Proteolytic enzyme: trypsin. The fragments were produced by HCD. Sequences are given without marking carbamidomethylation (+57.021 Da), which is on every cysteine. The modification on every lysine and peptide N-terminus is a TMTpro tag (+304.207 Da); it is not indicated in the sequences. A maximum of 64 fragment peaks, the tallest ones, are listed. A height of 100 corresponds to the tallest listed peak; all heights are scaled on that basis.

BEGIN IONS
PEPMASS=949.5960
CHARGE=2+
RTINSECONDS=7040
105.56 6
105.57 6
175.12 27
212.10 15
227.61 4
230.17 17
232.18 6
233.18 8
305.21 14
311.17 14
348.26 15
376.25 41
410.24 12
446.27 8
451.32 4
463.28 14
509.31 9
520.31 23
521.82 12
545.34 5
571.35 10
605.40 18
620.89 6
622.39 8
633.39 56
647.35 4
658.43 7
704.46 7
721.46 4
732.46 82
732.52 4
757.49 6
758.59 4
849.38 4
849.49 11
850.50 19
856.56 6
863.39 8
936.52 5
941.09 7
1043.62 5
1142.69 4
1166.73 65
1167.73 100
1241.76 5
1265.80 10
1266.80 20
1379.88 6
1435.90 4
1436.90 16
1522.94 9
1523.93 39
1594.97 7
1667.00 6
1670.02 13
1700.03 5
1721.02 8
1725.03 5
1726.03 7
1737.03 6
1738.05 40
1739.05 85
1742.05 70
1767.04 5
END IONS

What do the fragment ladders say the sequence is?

Converting the precursor at m/z 949.5960 (2+) to neutral mass gives 1897.177 Da.

y series, read from the C-terminus, starting from water plus a proton (19.018):
y1 175.12: +156.10 = R
y ion 446.27: +271.15 = a stretch of undetermined residues
y ion 545.34: +99.07 = V
y ion 658.43: +113.09 = L/I
y ion 757.49: +99.06 = V
y ion 856.56: +99.07 = V
y ion 1166.73: +310.17 = a stretch of undetermined residues
y ion 1265.80: +99.07 = V
y ion 1435.90: +170.10 = possibly A + V, or G + L/I (order not shown)
y ion 1522.94: +87.04 = S
From the end of the y ladder to the whole peptide (MH+): 375.24 = A with the terminal +304.21

Here is the b series, read from the N-terminus and starting from a proton (1.007):
b1 376.25: +375.24 = A with the terminal +304.21
b2 463.28: +87.03 = S
b3 520.31: +57.03 = G
b4 633.39: +113.08 = L/I
b5 732.46: +99.07 = V

Combined: ASGLV[310.17 Da]VVLV[271.15 Da]R. These steps give only the mass of each gap. L is written for L/I.

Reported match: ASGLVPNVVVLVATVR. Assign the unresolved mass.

Gap 310.17 -> PNV (310.164)
Gap 271.15 -> ATV (271.153)
Whole peptide: calculated 1897.169 Da, measured 1897.177.

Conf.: secure, 99%
Matched peaks: y1 175.12 | y4 446.27 | y5 545.34 | y6 658.43 | y7 757.49 | y8 856.56 | y11 1166.73 | y12 1265.80 | y14 1435.90 | y15 1522.94 | b1 376.25 | b2 463.28 | b3 520.31 | b4 633.39 | b5 732.46 | a1 348.26 | a4 605.40 | a5 704.46 | precursor-NH3++ 941.09 | internal-VPN 311.17 | internal-VPNV 410.24 | internal-PNVVV 509.31 | internal-PNVVVL 622.39 | whole tag 305.21